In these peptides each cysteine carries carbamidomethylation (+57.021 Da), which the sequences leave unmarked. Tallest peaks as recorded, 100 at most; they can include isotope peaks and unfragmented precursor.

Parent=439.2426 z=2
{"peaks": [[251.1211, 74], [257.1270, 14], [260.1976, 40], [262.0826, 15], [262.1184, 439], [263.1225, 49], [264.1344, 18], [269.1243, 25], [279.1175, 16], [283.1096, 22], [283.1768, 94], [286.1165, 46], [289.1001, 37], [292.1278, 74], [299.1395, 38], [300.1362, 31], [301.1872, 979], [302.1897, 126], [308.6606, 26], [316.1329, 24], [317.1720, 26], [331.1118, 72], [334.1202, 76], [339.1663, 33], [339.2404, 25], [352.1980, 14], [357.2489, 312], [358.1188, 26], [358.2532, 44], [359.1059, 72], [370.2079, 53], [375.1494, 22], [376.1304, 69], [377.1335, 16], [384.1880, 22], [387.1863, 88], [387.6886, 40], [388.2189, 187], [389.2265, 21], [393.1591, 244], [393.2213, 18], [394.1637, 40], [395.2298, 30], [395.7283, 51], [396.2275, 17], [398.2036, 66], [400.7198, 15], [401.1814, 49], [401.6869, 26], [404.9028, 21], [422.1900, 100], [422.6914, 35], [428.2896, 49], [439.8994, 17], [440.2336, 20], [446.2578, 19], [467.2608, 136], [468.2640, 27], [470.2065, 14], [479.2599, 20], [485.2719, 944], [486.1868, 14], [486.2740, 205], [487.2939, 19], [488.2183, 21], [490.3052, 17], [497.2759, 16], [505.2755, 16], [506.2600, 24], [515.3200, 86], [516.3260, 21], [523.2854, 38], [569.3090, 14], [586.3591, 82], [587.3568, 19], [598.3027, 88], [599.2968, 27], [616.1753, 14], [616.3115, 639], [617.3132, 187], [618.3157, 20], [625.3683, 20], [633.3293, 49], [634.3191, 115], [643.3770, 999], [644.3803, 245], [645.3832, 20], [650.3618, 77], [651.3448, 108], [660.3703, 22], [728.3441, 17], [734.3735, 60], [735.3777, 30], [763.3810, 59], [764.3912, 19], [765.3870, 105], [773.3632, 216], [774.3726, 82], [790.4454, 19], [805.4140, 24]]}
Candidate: SFGASAPLK - low, 50% / SFGASAPIK - low, 50%
Observed mass: 876.471 Da
Assignments (first sequence): y2 260.1976, y3 357.2489, y4 428.2896, y5 515.3200, y6 586.3591, y7 643.3770, y8 790.4454, y8²⁺ 395.7283, b3 292.1278, y3-H2O 339.2404, y7-H2O 625.3683, a3 264.1344, y3 13C 358.2532, y8²⁺ 13C 396.2275, y5 13C 516.3260, y6 13C 587.3568, y7 13C 644.3803, y7 13C2 645.3832
Probably co-isolated: NFMPSPGK [z=2] - b2 262.1184, y3 301.1872, y4 388.2189, b3 393.1591, y5 485.2719, y6 616.3115, y7 763.3810

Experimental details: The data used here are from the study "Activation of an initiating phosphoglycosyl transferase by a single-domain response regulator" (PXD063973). Sampled organism(s): Myxococcus xanthus DK 1622. Proteolytic enzyme: trypsin. Instrument: Orbitrap Exploris 480 (fragmentation by HCD).